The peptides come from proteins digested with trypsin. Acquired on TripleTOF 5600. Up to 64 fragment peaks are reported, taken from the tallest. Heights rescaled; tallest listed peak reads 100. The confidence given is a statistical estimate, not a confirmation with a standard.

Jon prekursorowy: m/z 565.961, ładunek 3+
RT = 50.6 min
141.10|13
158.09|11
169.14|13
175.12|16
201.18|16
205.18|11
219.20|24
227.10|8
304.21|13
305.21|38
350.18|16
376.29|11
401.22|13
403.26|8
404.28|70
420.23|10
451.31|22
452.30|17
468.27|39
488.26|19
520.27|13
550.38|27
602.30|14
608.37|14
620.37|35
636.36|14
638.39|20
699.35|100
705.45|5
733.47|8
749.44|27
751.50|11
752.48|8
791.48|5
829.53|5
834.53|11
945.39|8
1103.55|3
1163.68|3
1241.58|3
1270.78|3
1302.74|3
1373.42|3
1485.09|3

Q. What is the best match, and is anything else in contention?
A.
  (+304.21)-VFSLMDPNSPER, secure

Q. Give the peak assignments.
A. 699.35 (y6), 404.28 (b1), 305.21 (whole tag), 620.37 (b3-18), 638.39 (b3), 175.12 (y1), 350.18 (y6^2), 602.30 (y5), 401.22 (y3), 158.09 (y1-17), 376.29 (a1), 733.47 (b4-18), 945.39 (y8)

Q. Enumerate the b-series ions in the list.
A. b1 and b3.

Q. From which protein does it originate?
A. Golgi to ER traffic protein 4 homolog (GET4, Q7L5D6), residues 111 to 122.

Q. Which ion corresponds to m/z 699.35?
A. You are looking at y6 at m/z 699.35, which corresponds to the last 6 residues (PNSPER), charge 1+.